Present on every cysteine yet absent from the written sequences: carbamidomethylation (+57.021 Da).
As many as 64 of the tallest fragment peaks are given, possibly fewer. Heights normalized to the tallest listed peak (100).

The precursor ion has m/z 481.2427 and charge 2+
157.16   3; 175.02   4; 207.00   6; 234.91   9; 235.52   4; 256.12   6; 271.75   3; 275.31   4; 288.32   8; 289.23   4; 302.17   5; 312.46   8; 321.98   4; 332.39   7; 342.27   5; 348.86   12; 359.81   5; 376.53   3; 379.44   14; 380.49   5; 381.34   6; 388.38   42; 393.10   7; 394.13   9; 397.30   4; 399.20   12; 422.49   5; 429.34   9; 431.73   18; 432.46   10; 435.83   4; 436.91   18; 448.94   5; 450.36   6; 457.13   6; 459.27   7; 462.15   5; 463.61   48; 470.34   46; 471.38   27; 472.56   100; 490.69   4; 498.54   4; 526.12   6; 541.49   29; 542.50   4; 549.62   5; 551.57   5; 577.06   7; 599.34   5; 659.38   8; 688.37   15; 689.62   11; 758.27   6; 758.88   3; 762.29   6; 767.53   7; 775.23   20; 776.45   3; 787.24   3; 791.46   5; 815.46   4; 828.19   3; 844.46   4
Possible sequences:
#1 VSSFAASHR | highly likely, 90%
Chemical formula: C41H64N14O13
Calculated monoisotopic mass: 960.4777 Da
Precursor error: -7.1 ppm
Explained intensity: 48%
Protein's organism: Serendipita vermifera
Neutral mass: 960.471 Da
Interpreted peaks:
- 175.02: y1
- 399.20: y3
- 470.34: y4
- 541.49: y5
- 688.37: y6
- 775.23: y7
- 388.38: y7^2
- 431.73: y8^2
- 157.16: y1-H2O
- 381.34: y3-H2O
- 379.44: y7-H2O^2
- 844.46: y8-H2O
- 256.12: b3-H2O
- 472.56: precursor-H2O^2
- 542.50: y5 13C

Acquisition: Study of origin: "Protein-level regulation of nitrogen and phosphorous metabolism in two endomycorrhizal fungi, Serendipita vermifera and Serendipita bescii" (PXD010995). Sample from Serendipita vermifera MAFF 305830. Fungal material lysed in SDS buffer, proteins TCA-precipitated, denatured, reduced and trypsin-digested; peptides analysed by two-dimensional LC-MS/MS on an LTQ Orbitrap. Sample details: method: 2D LC-MS/MS, LTQ Orbitrap. Proteins were digested with trypsin. MS2 resolution: low (0.5 m/z tolerance).